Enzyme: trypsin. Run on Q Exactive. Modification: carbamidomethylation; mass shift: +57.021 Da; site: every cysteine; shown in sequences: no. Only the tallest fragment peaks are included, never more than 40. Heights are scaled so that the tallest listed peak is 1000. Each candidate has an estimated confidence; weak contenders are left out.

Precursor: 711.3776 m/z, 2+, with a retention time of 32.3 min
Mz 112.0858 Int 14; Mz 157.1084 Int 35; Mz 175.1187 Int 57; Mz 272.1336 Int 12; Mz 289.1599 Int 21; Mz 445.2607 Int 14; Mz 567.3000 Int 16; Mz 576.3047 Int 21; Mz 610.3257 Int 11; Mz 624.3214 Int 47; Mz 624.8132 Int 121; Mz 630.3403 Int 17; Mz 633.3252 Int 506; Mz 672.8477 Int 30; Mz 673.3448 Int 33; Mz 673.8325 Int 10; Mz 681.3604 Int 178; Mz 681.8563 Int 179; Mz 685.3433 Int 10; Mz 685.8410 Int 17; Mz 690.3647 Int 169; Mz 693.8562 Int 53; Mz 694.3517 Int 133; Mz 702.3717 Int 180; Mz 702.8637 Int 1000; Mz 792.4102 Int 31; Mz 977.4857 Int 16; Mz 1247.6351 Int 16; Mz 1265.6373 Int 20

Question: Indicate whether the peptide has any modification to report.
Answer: No, none to report.

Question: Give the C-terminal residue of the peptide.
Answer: R = arginine.

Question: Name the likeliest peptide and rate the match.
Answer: RHQLQEANRNR [99%]

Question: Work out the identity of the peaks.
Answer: 112.09 is Imm-R-NH3 | 157.11 is y(1)-H2O | 175.12 is y(1) | 272.13 is y(2)-NH3 | 289.16 is y(2) | 445.26 is y(3) | 567.30 is b(9)++ | 624.32 is b(10)++ | 624.81 is y(10)-NH3++ | 630.34 is y(5) | 633.33 is y(10)++ | 702.37 is p-H2O++ | 702.86 is p-NH3++ | 792.41 is b(6) | 977.49 is b(8) | 1247.64 is b(10) | 1265.64 is y(10)

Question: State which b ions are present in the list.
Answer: b6, b8, b9 and b10.

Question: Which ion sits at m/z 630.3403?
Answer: Peak m/z 630.3403 -> y(5): the last 5 residues (ANRNR), charge 1+.